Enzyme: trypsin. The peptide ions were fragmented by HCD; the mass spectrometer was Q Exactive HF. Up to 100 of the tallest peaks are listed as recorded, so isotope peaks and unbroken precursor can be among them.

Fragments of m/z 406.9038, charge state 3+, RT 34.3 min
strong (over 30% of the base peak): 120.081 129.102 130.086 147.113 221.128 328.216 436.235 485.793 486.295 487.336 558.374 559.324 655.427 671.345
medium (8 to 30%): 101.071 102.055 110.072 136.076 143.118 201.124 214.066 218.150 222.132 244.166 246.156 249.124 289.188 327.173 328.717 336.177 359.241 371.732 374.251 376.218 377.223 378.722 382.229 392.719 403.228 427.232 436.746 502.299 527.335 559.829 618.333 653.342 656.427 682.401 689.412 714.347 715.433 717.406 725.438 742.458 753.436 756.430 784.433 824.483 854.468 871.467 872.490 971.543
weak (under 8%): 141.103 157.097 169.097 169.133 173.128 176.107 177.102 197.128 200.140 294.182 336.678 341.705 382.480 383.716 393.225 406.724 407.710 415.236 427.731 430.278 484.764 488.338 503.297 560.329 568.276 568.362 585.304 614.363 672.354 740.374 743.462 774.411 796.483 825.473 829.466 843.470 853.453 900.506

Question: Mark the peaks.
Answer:
* 147.113 = y(1)
* 218.150 = y(2)
* 289.188 = y(3)
* 403.228 = y(4)
* 502.299 = y(5)
* 485.793 = y(10)++
* 559.324 = y(11)++
* 249.124 = b(2)
* 618.333 = b(6)
* 717.406 = b(7)
* 129.102 = y(1)-H2O
* 130.086 = y(1)-NH3
* 200.140 = y(2)-H2O
* 201.124 = y(2)-NH3
* 221.128 = a(2)
* 689.412 = a(7)
* 120.081 = Imm-F
* 222.132 = a(2) isotope
* 486.295 = y(10)++ isotope
* 559.829 = y(11)++ isotope
* 560.329 = y(11)++ 2nd isotope

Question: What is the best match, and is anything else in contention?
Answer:
1. TFVRGGVVNAAK (0.99)